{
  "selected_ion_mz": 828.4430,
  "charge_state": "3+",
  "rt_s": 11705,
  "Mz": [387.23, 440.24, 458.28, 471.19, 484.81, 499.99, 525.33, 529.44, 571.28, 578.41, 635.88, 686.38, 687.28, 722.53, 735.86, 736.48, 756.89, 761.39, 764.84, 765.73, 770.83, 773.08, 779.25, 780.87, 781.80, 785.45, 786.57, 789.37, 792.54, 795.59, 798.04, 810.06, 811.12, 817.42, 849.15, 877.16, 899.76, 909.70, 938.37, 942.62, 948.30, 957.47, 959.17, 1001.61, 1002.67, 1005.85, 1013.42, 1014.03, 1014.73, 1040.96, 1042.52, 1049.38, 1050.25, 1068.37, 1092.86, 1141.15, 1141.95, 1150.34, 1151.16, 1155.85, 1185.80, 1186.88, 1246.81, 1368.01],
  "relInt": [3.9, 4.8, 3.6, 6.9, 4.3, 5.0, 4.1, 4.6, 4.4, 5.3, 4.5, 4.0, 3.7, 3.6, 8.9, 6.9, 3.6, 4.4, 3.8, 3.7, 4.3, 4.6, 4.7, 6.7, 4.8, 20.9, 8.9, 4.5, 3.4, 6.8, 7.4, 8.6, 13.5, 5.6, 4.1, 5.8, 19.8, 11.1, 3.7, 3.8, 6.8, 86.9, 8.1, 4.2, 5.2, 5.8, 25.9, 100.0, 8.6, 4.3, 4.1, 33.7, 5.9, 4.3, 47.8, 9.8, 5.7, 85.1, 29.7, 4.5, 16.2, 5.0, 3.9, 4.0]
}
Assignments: 1155.85: y10, 635.88: y11^2 +D, 735.86: y13^2 +VT, 785.45: y14^2 +V, 899.76: y16^2 +EV, 957.47: y17^2 +D, 1014.03: y18^2 +L, 1049.38: y19^2 +A, 1092.86: y20^2 +S, 1150.34: y21^2 +D, 1185.80: y22^2 +A, 387.23: b4, 458.28: b5 +A, 571.28: b6 +L, 1013.42: b10, 877.16: b17^2, 1141.15: y21-18^2, 440.24: b5-18
Potential peptides:
#1 IADSALDEVVVTDTIPLREDAIK, probability 0.99
Formula: C108H183N27O39
Calculated mass: 2482.3166 Da
Explained intensity: 64%
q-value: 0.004

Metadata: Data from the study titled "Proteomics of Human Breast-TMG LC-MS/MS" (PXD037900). The study characterises the proteome of decellularized normal human breast tissue extracellular matrix and the tissue matrix gel hydrogel derived from it, to check that the hydrogel preserves native matrix proteins, especially collagens. Breast tissue from two mastectomy patients was decellularized, freeze-dried and analysed by LC-MS/MS. These runs cover the decellularized matrix samples. The protein sample was treated with trypsin for digestion. The method of fragmentation was CID. Fragment masses are of low resolution, good to about 0.5 m/z.